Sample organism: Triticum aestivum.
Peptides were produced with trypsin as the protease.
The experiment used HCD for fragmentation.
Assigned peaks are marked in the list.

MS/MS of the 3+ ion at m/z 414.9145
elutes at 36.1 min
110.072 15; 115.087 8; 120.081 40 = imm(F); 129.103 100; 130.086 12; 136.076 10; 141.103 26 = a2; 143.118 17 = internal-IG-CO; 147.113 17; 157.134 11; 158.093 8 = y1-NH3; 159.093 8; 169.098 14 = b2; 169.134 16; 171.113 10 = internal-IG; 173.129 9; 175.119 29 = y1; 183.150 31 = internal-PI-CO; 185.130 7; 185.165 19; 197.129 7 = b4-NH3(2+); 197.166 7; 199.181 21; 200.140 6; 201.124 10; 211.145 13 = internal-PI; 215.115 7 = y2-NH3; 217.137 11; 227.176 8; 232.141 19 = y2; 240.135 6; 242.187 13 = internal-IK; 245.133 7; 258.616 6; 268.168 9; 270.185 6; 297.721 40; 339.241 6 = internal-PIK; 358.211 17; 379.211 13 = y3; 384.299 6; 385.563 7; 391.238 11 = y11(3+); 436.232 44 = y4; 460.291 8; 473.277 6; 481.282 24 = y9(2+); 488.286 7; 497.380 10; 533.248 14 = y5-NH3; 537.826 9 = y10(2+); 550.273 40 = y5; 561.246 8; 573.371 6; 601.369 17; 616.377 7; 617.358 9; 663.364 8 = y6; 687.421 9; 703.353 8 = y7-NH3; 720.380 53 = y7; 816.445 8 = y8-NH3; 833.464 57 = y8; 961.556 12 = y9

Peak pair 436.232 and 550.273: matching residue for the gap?
gap=114.041; residue=asparagine (N); residue mass=114.043

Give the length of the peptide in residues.
12 residues.

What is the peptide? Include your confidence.
APIKIGINGFGR - firm